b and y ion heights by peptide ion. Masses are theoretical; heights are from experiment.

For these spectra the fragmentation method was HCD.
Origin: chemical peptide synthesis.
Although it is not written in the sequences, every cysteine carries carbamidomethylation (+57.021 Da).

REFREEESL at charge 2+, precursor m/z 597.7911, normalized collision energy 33
1038.47: 28 <y8>
909.43: 39 <y7>
762.36: 5 <y6>
532.24: 48 <b8^2>
488.73: 100 <b7^2>
433.22: 14 <b3>
424.21: 59 <b6^2>
359.69: 29 <b5^2>
348.18: 2 <y3>
295.16: 17 <b4^2>
286.15: 24 <b2>
219.13: 54 <y2>
132.10: 29 <y1>

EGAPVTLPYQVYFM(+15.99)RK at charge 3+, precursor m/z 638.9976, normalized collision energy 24
1247.62: 5 <y9>
893.47: 3 <y15^2>
859.45: 3 <y6>
829.44: 71 <y13^2>
780.92: 20 <y12^2>
760.38: 3 <y5>
731.38: 100 <y11^2>
680.86: 18 <y10^2>
624.32: 38 <y9^2>
258.11: 8 <b3>
187.07: 9 <b2>

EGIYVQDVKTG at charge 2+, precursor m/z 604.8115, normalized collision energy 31
1079.57: 4 <y10>
1022.55: 5 <y9>
909.47: 93 <y8>
904.44: 4 <b8>
805.37: 6 <b7>
746.40: 86 <y7>
647.34: 100 <y6>
562.29: 9 <b5>
519.28: 43 <y5>
511.78: 5 <y9^2>
463.22: 16 <b4>
455.24: 12 <y8^2>
404.25: 33 <y4>
373.71: 8 <y7^2>
324.17: 4 <y6^2>
305.18: 87 <y3>
300.16: 64 <b3>
187.07: 66 <b2>
177.09: 32 <y2>

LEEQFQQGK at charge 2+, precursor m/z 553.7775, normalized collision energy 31
993.46: 44 <y8>
864.42: 100 <y7>
735.38: 26 <y6>
647.30: 5 <b5>
607.32: 57 <y5>
460.25: 24 <y4>
372.18: 13 <b3>
332.19: 33 <y3>
243.13: 71 <b2>
204.13: 20 <y2>
147.11: 6 <y1>

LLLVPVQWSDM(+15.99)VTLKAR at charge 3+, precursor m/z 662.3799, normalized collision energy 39
1350.68: 4 <y11>
1222.62: 11 <y10>
1036.55: 13 <y9>
949.51: 4 <y8>
834.49: 5 <y7>
773.91: 6 <y13^2>
725.38: 2 <y12^2>
687.45: 8 <y6>
675.85: 4 <y11^2>
611.82: 3 <y10^2>
588.38: 16 <y5>
518.78: 2 <y9^2>
487.34: 8 <y4>
439.33: 1 <b4>
417.75: 2 <y7^2>
374.25: 9 <y3>
340.26: 26 <b3>
246.16: 8 <y2>
227.18: 100 <b2>
175.12: 8 <y1>

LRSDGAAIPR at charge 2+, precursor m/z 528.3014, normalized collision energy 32
881.48: 8 <b9>
786.41: 90 <y8>
784.43: 79 <b8>
699.38: 13 <y7>
671.35: 39 <b7>
600.31: 5 <b6>
584.35: 100 <y6>
527.33: 6 <y5>
472.25: 87 <b4>
471.76: 10 <y9^2>
456.29: 7 <y4>
385.26: 5 <y3>
357.22: 5 <b3>
272.17: 39 <y2>
270.19: 17 <b2>
175.12: 37 <y1>

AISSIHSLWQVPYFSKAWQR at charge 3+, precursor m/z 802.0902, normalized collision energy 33
1281.67: 7 <y10>
1222.66: 12 <b11>
1182.61: 100 <y9>
1123.59: 25 <b10>
1110.57: 5 <y18^2>
1085.55: 18 <y8>
995.53: 16 <b9>
967.00: 4 <y15^2>
922.49: 33 <y7>
809.45: 20 <b8>
775.42: 27 <y6>
696.37: 12 <b7>
688.39: 10 <y5>
641.34: 3 <y10^2>
609.34: 9 <b6>
591.81: 36 <y9^2>
562.30: 10 <b10^2>
560.29: 18 <y4>
543.28: 3 <y8^2>
498.27: 4 <b9^2>
489.26: 10 <y3>
461.75: 10 <y7^2>
359.19: 4 <b4>
185.13: 18 <b2>
175.12: 20 <y1>

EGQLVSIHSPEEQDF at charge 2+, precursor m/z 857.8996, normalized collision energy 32
1400.67: 9 <y12>
1306.63: 11 <b12>
1287.59: 24 <y11>
1188.52: 35 <y10>
1177.58: 11 <b11>
1101.48: 6 <y9>
988.40: 17 <y8>
951.49: 12 <b9>
864.46: 7 <b8>
851.34: 18 <y7>
764.31: 33 <y6>
527.28: 7 <b5>
428.21: 29 <b4>
409.17: 9 <y3>
315.13: 100 <b3>
281.11: 27 <y2>
166.09: 31 <y1>